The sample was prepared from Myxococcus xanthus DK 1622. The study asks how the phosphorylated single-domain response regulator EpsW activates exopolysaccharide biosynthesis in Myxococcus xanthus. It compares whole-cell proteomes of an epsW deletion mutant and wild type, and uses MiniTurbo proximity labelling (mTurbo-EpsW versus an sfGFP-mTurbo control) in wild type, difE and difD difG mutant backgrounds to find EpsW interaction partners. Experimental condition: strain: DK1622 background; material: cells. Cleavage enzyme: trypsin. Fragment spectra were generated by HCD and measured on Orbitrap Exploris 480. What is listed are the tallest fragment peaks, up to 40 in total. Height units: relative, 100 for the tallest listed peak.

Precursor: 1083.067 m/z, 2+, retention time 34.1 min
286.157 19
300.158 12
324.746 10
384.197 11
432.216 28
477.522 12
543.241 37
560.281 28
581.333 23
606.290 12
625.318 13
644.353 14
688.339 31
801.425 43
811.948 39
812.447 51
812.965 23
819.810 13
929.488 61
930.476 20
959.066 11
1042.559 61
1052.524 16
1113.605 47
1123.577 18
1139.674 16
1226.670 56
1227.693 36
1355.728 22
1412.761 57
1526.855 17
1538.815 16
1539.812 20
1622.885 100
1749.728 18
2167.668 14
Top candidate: LDADQPLGELALQLQQEQR, 0.99
Molecular formula: C92H153N27O33
Bonds covered: 12 of 18
Species: Myxococcus xanthus
Precursor neutral mass: 2164.119 Da
Residues whose order the peaks leave open: L1-A3, D4-Q5, P6-L7, E17-R19
Peak labels:
286.157 19 unassigned
300.158 12 b3
324.746 10 unassigned
384.197 11 unassigned
432.216 28 y3
477.522 12 unassigned
543.241 37 b5
560.281 28 y4
581.333 23 int. PLGELA
606.290 12 unassigned
625.318 13 unassigned
644.353 14 unassigned
688.339 31 y5
801.425 43 y6
811.948 39 y14^2
812.447 51 y14^2 13C
812.965 23 unassigned
819.810 13 unassigned
929.488 61 y7
930.476 20 unassigned
959.066 11 unassigned
1042.559 61 y8
1052.524 16 b10
1113.605 47 y9
1123.577 18 b11
1139.674 16 unassigned
1226.670 56 y10
1227.693 36 unassigned
1355.728 22 y11
1412.761 57 y12
1526.855 17 unassigned
1538.815 16 unassigned
1539.812 20 unassigned
1622.885 100 y14
1749.728 18 unassigned
2167.668 14 unassigned